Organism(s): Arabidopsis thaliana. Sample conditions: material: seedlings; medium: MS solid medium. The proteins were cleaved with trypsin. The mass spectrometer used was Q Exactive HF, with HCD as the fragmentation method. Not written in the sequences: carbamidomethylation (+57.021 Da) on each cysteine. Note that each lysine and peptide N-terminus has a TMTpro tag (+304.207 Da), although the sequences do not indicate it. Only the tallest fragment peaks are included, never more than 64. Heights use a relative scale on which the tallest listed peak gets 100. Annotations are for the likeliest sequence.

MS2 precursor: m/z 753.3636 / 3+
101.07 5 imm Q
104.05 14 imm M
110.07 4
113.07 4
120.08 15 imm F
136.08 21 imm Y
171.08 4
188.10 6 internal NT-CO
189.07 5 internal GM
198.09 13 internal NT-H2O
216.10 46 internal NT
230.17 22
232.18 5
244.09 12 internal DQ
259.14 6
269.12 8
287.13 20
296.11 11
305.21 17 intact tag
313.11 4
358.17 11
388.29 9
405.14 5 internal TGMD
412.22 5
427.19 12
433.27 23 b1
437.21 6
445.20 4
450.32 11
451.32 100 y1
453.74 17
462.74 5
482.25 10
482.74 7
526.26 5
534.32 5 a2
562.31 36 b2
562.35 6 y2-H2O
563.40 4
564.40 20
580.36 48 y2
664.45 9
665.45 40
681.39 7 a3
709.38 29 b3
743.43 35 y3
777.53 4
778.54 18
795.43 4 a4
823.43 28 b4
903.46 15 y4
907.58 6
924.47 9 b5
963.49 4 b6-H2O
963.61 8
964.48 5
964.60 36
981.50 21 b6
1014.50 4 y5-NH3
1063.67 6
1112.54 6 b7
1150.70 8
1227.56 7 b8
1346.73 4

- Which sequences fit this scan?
  QEFNTGMDQCYEK 99%

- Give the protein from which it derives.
  Inactive GDSL esterase/lipase-like protein 23 (GLL23, Q8W4H8), residues 220 to 232; the same sequence is also encoded elsewhere (other genes: 2).

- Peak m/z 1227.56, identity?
  The signal at m/z 1227.56 corresponds to b8, namely the first 8 residues (QEFNTGMD), charge 1+.

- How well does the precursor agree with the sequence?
  Calculated m/z: 753.3620; error: +2.2 ppm.